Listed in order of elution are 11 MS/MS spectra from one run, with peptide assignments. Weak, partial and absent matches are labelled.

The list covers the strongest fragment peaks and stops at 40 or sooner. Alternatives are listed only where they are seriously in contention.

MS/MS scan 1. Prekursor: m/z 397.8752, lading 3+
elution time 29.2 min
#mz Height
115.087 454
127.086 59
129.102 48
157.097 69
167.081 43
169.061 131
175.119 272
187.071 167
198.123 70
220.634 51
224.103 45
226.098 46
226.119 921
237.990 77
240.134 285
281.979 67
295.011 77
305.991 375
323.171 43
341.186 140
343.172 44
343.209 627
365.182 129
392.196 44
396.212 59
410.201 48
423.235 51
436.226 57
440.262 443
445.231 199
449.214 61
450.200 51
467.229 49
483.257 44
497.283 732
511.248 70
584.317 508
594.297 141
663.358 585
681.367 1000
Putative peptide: EGVPQPSGPPAR
Match probability: 99%
Matched intensity: 77% | Source protein: DNA excision repair protein ERCC-1 (ERCC1, P07992) | Species: Homo sapiens | Measured neutral mass: 1190.604 Da
Peak assignments:
ion	m/z
y7	681.367
internal-PQ	226.119
y5	497.283
y3	343.209
y7-H2O	663.358
y6	584.317
y4	440.262
y1	175.119
y9-NH3^2+	445.231
b2	187.071
y7^2+	341.186
b2-H2O	169.061
b4-H2O	365.182
b5	511.248
internal-PQ-CO	198.123
internal-GV	157.097
y8-H2O^2+	396.212
y4-NH3	423.235
y4^2+	220.634
internal-GV-CO	129.102
internal-PQPS	410.201
a5	483.257
precursor-NH3^3+	392.196
internal-PQP	323.171

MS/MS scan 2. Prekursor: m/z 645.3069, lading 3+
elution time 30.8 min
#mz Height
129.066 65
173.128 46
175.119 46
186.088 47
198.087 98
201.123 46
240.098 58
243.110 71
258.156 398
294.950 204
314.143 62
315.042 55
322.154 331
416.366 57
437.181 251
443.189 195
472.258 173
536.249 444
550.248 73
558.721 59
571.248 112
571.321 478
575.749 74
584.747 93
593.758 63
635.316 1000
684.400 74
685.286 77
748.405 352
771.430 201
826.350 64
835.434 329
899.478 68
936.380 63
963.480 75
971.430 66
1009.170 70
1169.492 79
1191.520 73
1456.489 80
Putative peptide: AGGQEQNGTQQSIVVDM(ox)R
Match probability: 99%
Matched intensity: 74% | Source protein: DNA repair endonuclease XPF (ERCC4, Q92889) | Species: Homo sapiens | Measured neutral mass: 1932.899 Da
Peak assignments:
ion	m/z
y5	635.316
y5-CH4SO	571.321
y4	536.249
y2-CH4SO	258.156
y6	748.405
y2	322.154
y7	835.434
y3	437.181
b5	443.189
b6	571.248
b12-NH3	1169.492
b7	685.286
y8	963.480
y6-CH4SO	684.400
internal-QN	243.110
b10	971.430
b2	129.066
b4	314.143
b3	186.088
internal-SI-CO	173.128
y1	175.119
internal-SI	201.123

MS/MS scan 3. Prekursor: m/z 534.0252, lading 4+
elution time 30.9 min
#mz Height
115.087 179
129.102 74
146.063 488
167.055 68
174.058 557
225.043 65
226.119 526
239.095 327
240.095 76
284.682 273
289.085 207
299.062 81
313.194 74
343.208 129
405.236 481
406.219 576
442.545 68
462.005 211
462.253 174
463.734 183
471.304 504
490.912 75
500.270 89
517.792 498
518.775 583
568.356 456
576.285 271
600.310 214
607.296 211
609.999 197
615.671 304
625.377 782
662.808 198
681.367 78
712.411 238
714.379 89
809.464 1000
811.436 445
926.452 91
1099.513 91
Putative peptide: (ac)-MDPGKDKEGVPQPSGPPARK
Match probability: 90%
Matched intensity: 64% | Source protein: DNA excision repair protein ERCC-1 (ERCC1, P07992) | Species: Homo sapiens | Measured neutral mass: 2132.072 Da
Peak assignments:
ion	m/z
y8	809.464
y6	625.377
b1	174.058
internal-PQ	226.119
y4	471.304
y10^2+	517.792
a1	146.063
y8^2+	405.236
y5	568.356
y18^3+	615.671
y5^2+	284.682
y7	712.411
y18^4+	462.005
b2	289.085
b12^2+	662.808
y18^4+ iso1	462.253
b10	1099.513
y1-H2O	129.102
y6^2+	313.194

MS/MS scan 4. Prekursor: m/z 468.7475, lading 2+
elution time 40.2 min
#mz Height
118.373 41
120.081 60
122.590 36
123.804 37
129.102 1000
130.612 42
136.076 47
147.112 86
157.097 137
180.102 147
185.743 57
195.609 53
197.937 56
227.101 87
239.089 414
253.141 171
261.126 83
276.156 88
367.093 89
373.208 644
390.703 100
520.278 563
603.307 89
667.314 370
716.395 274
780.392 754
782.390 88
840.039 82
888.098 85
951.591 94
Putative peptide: GVLM(ox)FPEK
Match probability: 99%
Matched intensity: 72% | Source protein: Structure-specific endonuclease subunit SLX4 (SLX4, Q8IY92) | Species: Homo sapiens | Measured neutral mass: 935.480 Da
Peak assignments:
ion	m/z
a2	129.102
y6	780.392
y3	373.208
y4	520.278
y5	667.314
y6-CH4SO	716.395
b2	157.097
y6^2+	390.703
y2	276.156
internal-PE	227.101
y1	147.112
internal-LM(ox)	261.126
imm. F	120.081

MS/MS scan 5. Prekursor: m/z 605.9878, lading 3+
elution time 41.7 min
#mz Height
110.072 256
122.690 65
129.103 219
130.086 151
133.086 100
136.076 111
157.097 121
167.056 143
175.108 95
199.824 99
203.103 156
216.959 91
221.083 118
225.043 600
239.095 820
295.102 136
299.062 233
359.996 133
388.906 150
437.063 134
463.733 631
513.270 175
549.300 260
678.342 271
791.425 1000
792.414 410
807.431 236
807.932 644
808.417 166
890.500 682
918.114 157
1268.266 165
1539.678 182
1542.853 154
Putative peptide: TTSKEELHVLESLSSR
Match probability: 90%
Matched intensity: 41% | Source protein: Protein SLX4IP (SLX4IP, Q5VYV7) | Species: Homo sapiens | Measured neutral mass: 1814.942 Da
Peak assignments:
ion	m/z
y7	791.425
y8	890.500
b8^2+	463.733
y6	678.342
y5	549.300
imm. H	110.072
y14^2+	807.431
b9^2+	513.270
b2	203.103
a2	175.108

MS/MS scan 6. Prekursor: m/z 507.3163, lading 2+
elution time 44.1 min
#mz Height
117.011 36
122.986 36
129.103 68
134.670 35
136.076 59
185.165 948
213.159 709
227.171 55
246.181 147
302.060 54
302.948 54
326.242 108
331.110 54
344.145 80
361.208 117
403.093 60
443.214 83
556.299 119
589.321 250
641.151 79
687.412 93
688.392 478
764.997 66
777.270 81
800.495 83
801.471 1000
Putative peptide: VLLVQ(deam)VDVK
Match probability: 99%
Matched intensity: 81% | Source protein: DNA excision repair protein ERCC-1 (ERCC1, P07992) | Species: Homo sapiens | Measured neutral mass: 1012.618 Da
Peak assignments:
ion	m/z
y7	801.471
a2	185.165
b2	213.159
y6	688.392
y5	589.321
y2	246.181
y3	361.208
b3	326.242
internal-VQ(deam)VD	443.214
internal-Q(deam)VD	344.145
y1-H2O	129.103

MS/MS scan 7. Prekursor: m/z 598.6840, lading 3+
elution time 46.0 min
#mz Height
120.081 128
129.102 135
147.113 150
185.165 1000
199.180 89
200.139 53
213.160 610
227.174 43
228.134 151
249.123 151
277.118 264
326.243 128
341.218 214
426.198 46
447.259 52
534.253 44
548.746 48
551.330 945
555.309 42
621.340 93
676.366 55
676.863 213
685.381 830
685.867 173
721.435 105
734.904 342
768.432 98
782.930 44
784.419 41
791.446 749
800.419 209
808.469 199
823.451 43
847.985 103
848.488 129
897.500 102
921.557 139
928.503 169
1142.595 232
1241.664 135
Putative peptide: VLLVQVDVKDPQQ(deam)ALK
Match probability: 50%
Close rivals: VLLVQVDVKDPQ(deam)QALK 50%
Source protein: DNA excision repair protein ERCC-1 (ERCC1, P07992) | Species: Homo sapiens | Measured neutral mass: 1793.030 Da
Peak assignments (first sequence):
ion	m/z
a2	185.165
y6	685.381
y14^2+	791.446
b2	213.160
y13^2+	734.904
y10	1142.595
internal-LVQ	341.218
y12-NH3^2+	676.863
y7	800.419
y8	928.503
internal-VQ	228.134
y1	147.113
y1-H2O	129.102
y11	1241.664
y15^2+ iso1	848.488
b3	326.243
y15^2+	847.985
y11^2+	621.340
internal-LL-CO	199.180
y12-H2O^2+	676.366
internal-VQ-CO	200.139
internal-PQQ(deam)A	426.198
y14-NH3^2+	782.930
internal-LL	227.174

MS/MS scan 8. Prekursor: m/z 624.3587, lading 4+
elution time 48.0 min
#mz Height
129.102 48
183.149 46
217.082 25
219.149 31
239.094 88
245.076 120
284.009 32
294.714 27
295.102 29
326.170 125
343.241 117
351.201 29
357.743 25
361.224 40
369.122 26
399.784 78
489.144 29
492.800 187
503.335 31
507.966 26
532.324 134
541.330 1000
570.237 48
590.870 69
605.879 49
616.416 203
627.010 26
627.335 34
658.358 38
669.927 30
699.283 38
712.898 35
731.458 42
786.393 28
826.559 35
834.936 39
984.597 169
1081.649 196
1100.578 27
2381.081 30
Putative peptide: KKFVIPLDEDEVPPGVAKPLFR
Match probability: 90%
Matched intensity: 78% | Source protein: DNA excision repair protein ERCC-1 (ERCC1, P07992) | Species: Homo sapiens | Measured neutral mass: 2493.406 Da
Peak assignments:
ion	m/z
y10^2+	541.330
b5	616.416
y10	1081.649
y9^2+	492.800
y9	984.597
y4	532.324
internal-PLD	326.170
internal-DE	245.076
y11^2+	590.870
b2^2+	129.102
internal-PLDED	570.237
y6	731.458
y10^3+	361.224
y15^2+	834.936
internal-PLDEDE	699.283
y13^2+	712.898
b7	826.559
b4	503.335
internal-DEDE	489.144
internal-VPPG	351.201
y17^3+	627.010
internal-DE-CO	217.082

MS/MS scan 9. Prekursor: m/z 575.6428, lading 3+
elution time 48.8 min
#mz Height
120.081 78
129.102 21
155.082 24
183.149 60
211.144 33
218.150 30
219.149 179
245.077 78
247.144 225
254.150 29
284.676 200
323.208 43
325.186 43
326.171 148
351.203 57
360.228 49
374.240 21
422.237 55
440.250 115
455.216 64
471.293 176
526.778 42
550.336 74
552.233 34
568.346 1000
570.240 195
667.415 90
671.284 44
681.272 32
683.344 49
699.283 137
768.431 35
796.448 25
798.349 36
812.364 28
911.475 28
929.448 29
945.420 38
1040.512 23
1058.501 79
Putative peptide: FVIPLDEDEVPPGVAK
Match probability: 99%
Matched intensity: 86% | Source protein: DNA excision repair protein ERCC-1 (ERCC1, P07992) | Species: Homo sapiens | Measured neutral mass: 1723.907 Da
Peak assignments:
ion	m/z
y6	568.346
b2	247.144
y6^2+	284.676
internal-PLDED	570.240
a2	219.149
y5	471.293
internal-PLD	326.171
internal-PLDEDE	699.283
y7	667.415
b9	1058.501
internal-DE	245.077
imm. F	120.081
internal-PLDE	455.216
internal-IP-CO	183.149
internal-VPPG	351.203
internal-PPGVA	422.237
y13^2+	683.344
b3	360.228
internal-PGVA	325.186
internal-IP	211.144
y2	218.150
b8	929.448
internal-PGV	254.150
y9	911.475
y8	796.448
internal-PG	155.082
y10	1040.512
y4	374.240
y1-H2O	129.102

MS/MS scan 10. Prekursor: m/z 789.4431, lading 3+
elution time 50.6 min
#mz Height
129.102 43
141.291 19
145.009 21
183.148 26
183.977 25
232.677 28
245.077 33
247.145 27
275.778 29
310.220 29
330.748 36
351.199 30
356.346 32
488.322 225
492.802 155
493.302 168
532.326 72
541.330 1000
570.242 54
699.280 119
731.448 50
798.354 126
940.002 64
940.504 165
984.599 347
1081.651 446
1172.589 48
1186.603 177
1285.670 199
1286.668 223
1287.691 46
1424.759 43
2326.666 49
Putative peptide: KFVIPLDEDEVPPGVAKPLFR
Match probability: 90%
Matched intensity: 81% | Source protein: DNA excision repair protein ERCC-1 (ERCC1, P07992) | Species: Homo sapiens | Measured neutral mass: 2365.307 Da
Peak assignments:
ion	m/z
y10^2+	541.330
y10	1081.651
y9	984.599
b4	488.322
b11 iso1	1286.668
b11	1285.670
b10	1186.603
y9^2+ iso1	493.302
y9^2+	492.802
internal-PLDEDE	699.280
y4	532.326
y17^2+	940.002
internal-PLDED	570.242
y6	731.448
internal-DE	245.077
internal-FV	247.145

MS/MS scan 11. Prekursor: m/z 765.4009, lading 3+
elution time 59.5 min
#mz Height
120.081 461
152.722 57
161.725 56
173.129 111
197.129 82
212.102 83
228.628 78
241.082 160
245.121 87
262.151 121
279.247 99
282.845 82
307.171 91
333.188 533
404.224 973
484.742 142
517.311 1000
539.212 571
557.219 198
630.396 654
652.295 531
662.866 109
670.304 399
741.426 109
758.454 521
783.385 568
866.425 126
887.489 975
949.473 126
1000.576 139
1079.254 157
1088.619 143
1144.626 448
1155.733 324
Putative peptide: (ac)-TDSQTLLTTFGSLEQLIAASR
Match probability: 90%
Matched intensity: 71% | Source protein: DNA excision repair protein ERCC-1 (ERCC1, P07992) | Species: Homo sapiens | Measured neutral mass: 2293.181 Da
Peak assignments:
ion	m/z
y5	517.311
y8	887.489
y4	404.224
y6	630.396
b7-H2O	783.385
y3	333.188
y7	758.454
imm. F	120.081
y11	1144.626
b6-H2O	670.304
b5-H2O	557.219
b2-H2O	241.082
y9	1000.576
y2	262.151
y7-NH3	741.426
y2-NH3	245.121

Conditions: The sample comes from Homo sapiens. Proteins were proteolysed with trypsin. Method used for fragmentation: HCD.